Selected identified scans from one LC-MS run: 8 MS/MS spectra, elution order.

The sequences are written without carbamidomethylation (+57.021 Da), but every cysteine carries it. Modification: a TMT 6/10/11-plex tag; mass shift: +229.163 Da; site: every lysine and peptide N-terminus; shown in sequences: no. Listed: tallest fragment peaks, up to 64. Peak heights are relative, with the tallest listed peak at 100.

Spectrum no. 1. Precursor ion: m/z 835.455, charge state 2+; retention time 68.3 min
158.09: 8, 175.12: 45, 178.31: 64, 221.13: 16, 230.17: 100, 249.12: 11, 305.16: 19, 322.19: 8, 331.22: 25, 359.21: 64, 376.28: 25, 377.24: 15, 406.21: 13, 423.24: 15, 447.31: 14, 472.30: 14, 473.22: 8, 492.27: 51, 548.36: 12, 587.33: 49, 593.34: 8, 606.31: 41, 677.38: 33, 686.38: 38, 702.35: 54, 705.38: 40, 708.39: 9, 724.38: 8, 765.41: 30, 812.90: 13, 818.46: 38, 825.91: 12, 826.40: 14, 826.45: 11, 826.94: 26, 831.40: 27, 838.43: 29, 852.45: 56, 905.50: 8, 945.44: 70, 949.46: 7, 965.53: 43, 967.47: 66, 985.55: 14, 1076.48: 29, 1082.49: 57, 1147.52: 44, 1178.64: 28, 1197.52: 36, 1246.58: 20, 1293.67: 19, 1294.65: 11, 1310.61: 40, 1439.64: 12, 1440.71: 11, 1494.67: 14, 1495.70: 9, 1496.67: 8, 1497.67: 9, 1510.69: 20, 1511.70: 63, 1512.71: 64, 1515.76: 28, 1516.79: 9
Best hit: FDNVLSGCTAK
Estimated confidence: 0.99
Backbone bonds with an ion: 10 of 10
Measured neutral mass: 1668.895 Da
What each peak is: 376.28 y1 +K, 447.31 y2 +A, 548.36 y3 +T, 708.39 y4 +C, 765.41 y5 +G, 852.45 y6 +S, 965.53 y7 +L, 1178.64 y9 +NV, 1293.67 y10 +D, 377.24 b1 +F, 492.27 b2 +D, 606.31 b3 +N, 705.38 b4 +V, 818.46 b5 +L, 905.50 b6 +S, 1294.65 b10, 677.38 a4, 826.45 parent-18^2+, 826.94 parent-17^2+, 230.17 tag ion
Further peaks fit a co-eluting peptide: EIDDENMAVTFR (2+), giving 175.12 y1, 322.19 y2, 423.24 y3, 472.30 b2, 587.33 b3, 593.34 y5, 702.35 b4, 724.38 y6, 831.40 b5, 838.43 y7, 945.44 b6, 967.47 y8, 1076.48 b7, 1082.49 y9, 1147.52 b8, 1197.52 y10, 1246.58 b9, 1310.61 y11

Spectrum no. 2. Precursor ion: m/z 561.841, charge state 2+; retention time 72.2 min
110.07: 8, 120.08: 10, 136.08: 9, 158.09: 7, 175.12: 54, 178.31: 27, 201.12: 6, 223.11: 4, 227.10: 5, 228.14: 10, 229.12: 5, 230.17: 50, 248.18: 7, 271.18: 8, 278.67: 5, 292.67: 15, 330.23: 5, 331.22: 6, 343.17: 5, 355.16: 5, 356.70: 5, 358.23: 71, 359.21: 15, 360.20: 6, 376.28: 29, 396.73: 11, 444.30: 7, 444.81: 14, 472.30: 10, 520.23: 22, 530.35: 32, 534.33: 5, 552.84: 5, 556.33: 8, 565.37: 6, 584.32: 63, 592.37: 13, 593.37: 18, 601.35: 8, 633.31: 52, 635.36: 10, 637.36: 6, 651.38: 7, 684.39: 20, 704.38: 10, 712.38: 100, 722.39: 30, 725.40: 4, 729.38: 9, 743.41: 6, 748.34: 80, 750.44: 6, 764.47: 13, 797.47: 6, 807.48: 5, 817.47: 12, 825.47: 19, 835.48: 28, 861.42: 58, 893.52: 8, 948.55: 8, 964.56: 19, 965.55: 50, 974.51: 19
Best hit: EIYSLIR
Estimated confidence: 0.85
Other candidates: ELYSILR (0.05); ELYSLIR (0.05)
These differ only by I and L, which have the same mass.
Backbone bonds with an ion: 6 of 6
Measured neutral mass: 1121.667 Da
What each peak is for the first candidate: 175.12 y1 +R, 651.38 y5, 764.47 y6 +I, 359.21 b1 +E, 472.30 b2 +I, 635.36 b3 +Y, 722.39 b4 +S, 835.48 b5 +L, 948.55 b6 +I, 158.09 y1-17, 271.18 y2-17, 704.38 b4-18, 817.47 b5-18, 331.22 a1, 444.30 a2, 807.48 a5, 552.84 parent-18^2+, 136.08 immonium Y, 230.17 tag ion
Further peaks fit a co-eluting peptide: GAPEQILDLCNAR (3+), giving 358.23 b2, 360.20 y3, 520.23 y4, 584.32 b4, 633.31 y5, 712.38 b5, 748.34 y6, 825.47 b6, 861.42 y7, 974.51 y8

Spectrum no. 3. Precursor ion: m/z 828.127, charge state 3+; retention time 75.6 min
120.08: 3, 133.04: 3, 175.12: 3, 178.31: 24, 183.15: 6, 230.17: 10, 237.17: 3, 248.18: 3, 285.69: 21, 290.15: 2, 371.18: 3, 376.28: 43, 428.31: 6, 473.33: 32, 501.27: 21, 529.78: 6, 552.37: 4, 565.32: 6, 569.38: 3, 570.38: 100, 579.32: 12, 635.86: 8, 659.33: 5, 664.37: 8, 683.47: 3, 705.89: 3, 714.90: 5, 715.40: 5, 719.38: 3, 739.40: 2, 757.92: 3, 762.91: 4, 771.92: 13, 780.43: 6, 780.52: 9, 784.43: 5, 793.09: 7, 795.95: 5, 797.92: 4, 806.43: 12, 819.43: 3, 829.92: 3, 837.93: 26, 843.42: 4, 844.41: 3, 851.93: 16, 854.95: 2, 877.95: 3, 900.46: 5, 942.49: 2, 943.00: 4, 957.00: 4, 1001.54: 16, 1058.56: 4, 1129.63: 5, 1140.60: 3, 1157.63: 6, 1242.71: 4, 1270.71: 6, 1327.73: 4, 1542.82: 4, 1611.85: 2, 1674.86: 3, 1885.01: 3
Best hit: RVSWQDGVLGTNCPIPPK
Estimated confidence: 0.99
Backbone bonds with an ion: 12 of 17
Measured neutral mass: 2481.359 Da
What each peak is: 376.28 y1 +K, 473.33 y2 +P, 237.17 y2^2+, 570.38 y3 +P, 285.69 y3^2+, 683.47 y4 +I, 780.52 y5 +P, 1001.54 b6, 501.27 b6^2+, 1058.56 b7 +G, 529.78 b7^2+, 1157.63 b8 +V, 579.32 b8^2+, 1270.71 b9 +L, 635.86 b9^2+, 1327.73 b10 +G, 664.37 b10^2+, 714.90 b11^2+ +T, 1542.82 b12 +N, 771.92 b12^2+, 851.93 b13^2+ +C, 900.46 b14^2+ +P, 957.00 b15^2+ +I, 552.37 y3-18, 1140.60 b8-17, 705.89 b11-18^2+, 762.91 b12-18^2+, 843.42 b13-17^2+, 1129.63 a8, 1242.71 a9, 371.18 internal CPI, 133.04 immonium C(cam), 230.17 tag ion, 715.40 b11^2+ 13C

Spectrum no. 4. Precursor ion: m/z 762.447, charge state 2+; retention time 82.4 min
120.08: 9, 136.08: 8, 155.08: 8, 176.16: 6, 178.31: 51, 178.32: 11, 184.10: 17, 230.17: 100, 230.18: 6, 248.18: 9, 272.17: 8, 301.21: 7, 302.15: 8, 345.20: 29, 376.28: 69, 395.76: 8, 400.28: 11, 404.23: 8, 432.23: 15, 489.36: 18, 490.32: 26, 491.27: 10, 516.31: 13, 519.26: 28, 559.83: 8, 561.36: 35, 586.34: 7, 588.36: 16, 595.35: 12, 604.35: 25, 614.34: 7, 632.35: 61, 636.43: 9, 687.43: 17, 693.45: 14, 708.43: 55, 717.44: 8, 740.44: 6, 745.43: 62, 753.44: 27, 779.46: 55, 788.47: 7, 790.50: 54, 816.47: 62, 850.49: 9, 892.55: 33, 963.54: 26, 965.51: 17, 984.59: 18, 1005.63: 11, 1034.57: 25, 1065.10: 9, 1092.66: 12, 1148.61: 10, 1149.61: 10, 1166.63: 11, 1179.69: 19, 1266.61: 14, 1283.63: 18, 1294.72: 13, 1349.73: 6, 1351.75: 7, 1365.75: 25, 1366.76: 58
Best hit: DSSLLAFANK
Estimated confidence: 0.99
Backbone bonds with an ion: 9 of 9
Protein match: Mediator of RNA polymerase II transcription subunit 4 (MED4, Q9LZ00)
Protein positions: 183-192
Measured neutral mass: 1522.879 Da
What each peak is: 376.28 y1 +K, 490.32 y2 +N, 561.36 y3 +A, 708.43 y4 +F, 779.46 y5 +A, 892.55 y6 +L, 1005.63 y7 +L, 1092.66 y8 +S, 1179.69 y9 +S, 345.20 b1 +D, 432.23 b2 +S, 519.26 b3 +S, 632.35 b4 +L, 745.43 b5 +L, 816.47 b6 +A, 963.54 b7 +F, 1034.57 b8 +A, 1148.61 b9 +N, 614.34 b4-18, 404.23 a2, 491.27 a3, 604.35 a4, 717.44 a5, 788.47 a6, 753.44 parent-18^2+, 120.08 immonium F, 230.17 tag ion

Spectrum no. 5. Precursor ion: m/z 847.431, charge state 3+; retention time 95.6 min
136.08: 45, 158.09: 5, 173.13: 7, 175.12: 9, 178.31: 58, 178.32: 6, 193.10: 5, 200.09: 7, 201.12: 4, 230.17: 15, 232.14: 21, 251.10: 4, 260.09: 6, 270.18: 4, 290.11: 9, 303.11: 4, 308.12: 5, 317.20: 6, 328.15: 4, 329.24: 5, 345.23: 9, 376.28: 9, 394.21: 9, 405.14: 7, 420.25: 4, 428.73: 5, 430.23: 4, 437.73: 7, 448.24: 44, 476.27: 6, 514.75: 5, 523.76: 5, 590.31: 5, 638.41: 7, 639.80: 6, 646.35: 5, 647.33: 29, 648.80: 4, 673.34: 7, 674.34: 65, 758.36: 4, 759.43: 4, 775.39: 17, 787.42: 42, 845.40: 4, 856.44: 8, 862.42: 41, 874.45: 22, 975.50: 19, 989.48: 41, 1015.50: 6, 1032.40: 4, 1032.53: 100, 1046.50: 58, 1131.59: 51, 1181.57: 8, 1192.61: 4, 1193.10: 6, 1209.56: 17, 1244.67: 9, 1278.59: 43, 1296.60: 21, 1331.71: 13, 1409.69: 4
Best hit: SMPELSDGYSIVGLSQGNMIGR
Estimated confidence: 0.99
Backbone bonds with an ion: 20 of 21
Measured neutral mass: 2539.271 Da
What each peak is: 175.12 y1 +R, 232.14 y2 +G, 345.23 y3 +I, 476.27 y4 +M, 590.31 y5 +N, 647.33 y6 +G, 775.39 y7 +Q, 862.42 y8 +S, 975.50 y9 +L, 1032.53 y10 +G, 1131.59 y11 +V, 1244.67 y12 +I, 1331.71 y13 +S, 317.20 b1 +S, 448.24 b2 +M, 674.34 b4 +PE, 787.42 b5 +L, 874.45 b6 +S, 989.48 b7 +D, 1046.50 b8 +G, 1209.56 b9 +Y, 1296.60 b10 +S, 1409.69 b11 +I, 158.09 y1-17, 758.36 y7-17, 1015.50 y10-17, 430.23 b2-18, 856.44 b6-18, 1278.59 b10-18, 420.25 a2, 646.35 a4, 759.43 a5, 1181.57 a9, 173.13 internal LS-28, 201.12 internal LS, 251.10 internal YS, 260.09 internal SDG, 270.18 internal IVG, 290.11 internal GYS-18, 303.11 internal GNM, 308.12 internal GYS, 136.08 immonium Y, 230.17 tag ion

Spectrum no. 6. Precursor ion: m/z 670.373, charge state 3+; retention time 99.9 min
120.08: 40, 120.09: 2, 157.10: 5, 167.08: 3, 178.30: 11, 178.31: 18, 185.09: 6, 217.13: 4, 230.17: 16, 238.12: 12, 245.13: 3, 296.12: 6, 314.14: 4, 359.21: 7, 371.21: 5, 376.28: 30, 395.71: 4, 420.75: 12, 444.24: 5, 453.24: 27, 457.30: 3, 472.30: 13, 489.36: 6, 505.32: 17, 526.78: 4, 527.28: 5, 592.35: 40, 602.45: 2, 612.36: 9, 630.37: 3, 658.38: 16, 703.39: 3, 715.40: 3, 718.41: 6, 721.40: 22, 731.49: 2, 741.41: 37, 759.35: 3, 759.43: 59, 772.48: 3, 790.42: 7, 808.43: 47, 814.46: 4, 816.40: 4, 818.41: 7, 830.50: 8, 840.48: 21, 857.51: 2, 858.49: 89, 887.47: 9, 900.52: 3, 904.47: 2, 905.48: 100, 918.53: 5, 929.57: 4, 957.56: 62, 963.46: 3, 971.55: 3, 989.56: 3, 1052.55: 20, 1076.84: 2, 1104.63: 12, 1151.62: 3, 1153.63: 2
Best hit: ELWTVVFPSESEK
Estimated confidence: 0.99
Backbone bonds with an ion: 12 of 12
Measured neutral mass: 2008.097 Da
What each peak is: 376.28 y1 +K, 505.32 y2 +E, 592.35 y3 +S, 721.40 y4 +E, 808.43 y5 +S, 905.48 y6 +P, 453.24 y6^2+, 1052.55 y7 +F, 526.78 y7^2+, 1151.62 y8 +V, 359.21 b1 +E, 472.30 b2 +L, 658.38 b3 +W, 759.43 b4 +T, 858.49 b5 +V, 957.56 b6 +V, 1104.63 b7 +F, 703.39 y4-18, 790.42 y5-18, 395.71 y5-18^2+, 887.47 y6-18, 444.24 y6-18^2+, 741.41 b4-18, 840.48 b5-18, 830.50 a5, 929.57 a6, 157.10 internal PS-28, 167.08 internal PS-18, 185.09 internal PS, 217.13 internal FP-28, 245.13 internal FP, 296.12 internal PSE-18, 314.14 internal PSE, 120.08 immonium F, 230.17 tag ion, 527.28 y7^2+ 13C

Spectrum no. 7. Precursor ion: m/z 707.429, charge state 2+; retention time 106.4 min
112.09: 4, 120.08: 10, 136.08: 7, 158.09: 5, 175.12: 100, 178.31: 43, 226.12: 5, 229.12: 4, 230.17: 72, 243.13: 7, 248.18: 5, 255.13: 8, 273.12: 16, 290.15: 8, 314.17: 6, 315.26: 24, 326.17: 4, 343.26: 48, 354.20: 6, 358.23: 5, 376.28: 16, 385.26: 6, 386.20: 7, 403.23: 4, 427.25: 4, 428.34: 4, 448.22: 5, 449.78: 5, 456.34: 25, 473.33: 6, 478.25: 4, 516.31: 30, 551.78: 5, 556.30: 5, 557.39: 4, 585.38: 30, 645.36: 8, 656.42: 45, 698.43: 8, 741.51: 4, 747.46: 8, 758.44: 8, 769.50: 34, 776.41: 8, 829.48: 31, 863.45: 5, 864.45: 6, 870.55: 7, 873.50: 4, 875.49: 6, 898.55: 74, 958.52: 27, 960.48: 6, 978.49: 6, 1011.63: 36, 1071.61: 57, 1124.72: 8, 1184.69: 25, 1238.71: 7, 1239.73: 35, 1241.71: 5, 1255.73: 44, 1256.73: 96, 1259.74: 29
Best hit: LLEAIELIDR
Estimated confidence: 0.99
Backbone bonds with an ion: 9 of 9
Measured neutral mass: 1412.843 Da
What each peak is: 175.12 y1 +R, 290.15 y2 +D, 403.23 y3 +I, 516.31 y4 +L, 645.36 y5 +E, 758.44 y6 +I, 829.48 y7 +A, 958.52 y8 +E, 1071.61 y9 +L, 343.26 b1 +L, 456.34 b2 +L, 585.38 b3 +E, 656.42 b4 +A, 769.50 b5 +I, 898.55 b6 +E, 1011.63 b7 +L, 1124.72 b8 +I, 1239.73 b9 +D, 158.09 y1-17, 273.12 y2-17, 386.20 y3-17, 315.26 a1, 428.34 a2, 557.39 a3, 741.51 a5, 870.55 a6, 698.43 parent-18^2+, 229.12 internal ID, 243.13 internal LE, 314.17 internal LEA, 427.25 internal LEAI, 112.09 immonium R-17, 230.17 tag ion

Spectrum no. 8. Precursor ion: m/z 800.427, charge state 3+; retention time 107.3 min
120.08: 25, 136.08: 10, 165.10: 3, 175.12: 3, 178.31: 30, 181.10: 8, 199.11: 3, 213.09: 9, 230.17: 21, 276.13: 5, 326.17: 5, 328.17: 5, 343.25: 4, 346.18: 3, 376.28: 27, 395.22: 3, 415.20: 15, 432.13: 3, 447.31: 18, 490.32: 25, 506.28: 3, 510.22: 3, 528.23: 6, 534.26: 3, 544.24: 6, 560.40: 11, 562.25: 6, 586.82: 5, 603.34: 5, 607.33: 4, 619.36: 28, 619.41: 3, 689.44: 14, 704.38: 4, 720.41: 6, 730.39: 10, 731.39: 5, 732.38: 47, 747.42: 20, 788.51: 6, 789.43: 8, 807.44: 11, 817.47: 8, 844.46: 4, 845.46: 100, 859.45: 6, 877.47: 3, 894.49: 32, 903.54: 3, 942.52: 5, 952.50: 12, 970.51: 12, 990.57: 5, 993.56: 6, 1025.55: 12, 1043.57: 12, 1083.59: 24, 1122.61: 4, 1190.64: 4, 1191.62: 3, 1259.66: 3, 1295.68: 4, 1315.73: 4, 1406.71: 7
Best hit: LMEEIPTFSEVFQENK
Estimated confidence: 0.99
Backbone bonds with an ion: 14 of 15
Measured neutral mass: 2398.259 Da
What each peak is: 376.28 y1 +K, 490.32 y2 +N, 619.36 y3 +E, 747.42 y4 +Q, 894.49 y5 +F, 993.56 y6 +V, 1122.61 y7 +E, 343.25 b1 +L, 603.34 b3 +ME, 732.38 b4 +E, 845.46 b5 +I, 942.52 b6 +P, 1043.57 b7 +T, 1190.64 b8 +F, 1406.71 b10 +SE, 730.39 y4-17, 877.47 y5-17, 1191.62 y8-18, 1025.55 b7-18, 1259.66 b9-18, 704.38 a4, 817.47 a5, 181.10 internal PT-18, 199.11 internal PT, 276.13 internal FQ, 328.17 internal PTF-18, 346.18 internal PTF, 562.25 internal PTFSE, 120.08 immonium F, 230.17 tag ion
Further peaks fit a co-eluting peptide: FETLSYLPDLSDVELAK (3+), giving 447.31 y2, 506.28 b2, 560.40 y3, 607.33 b3, 689.44 y4, 720.41 b4, 788.51 y5, 807.44 b5, 903.54 y6, 970.51 b6, 990.57 y7, 1083.59 b7, 1295.68 b9, 1315.73 y10

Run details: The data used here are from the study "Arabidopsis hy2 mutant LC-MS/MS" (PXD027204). Derived from Arabidopsis thaliana. Protein cleavage by trypsin. Mass spectrometer: Orbitrap Fusion Lumos. Fragmentation method: HCD.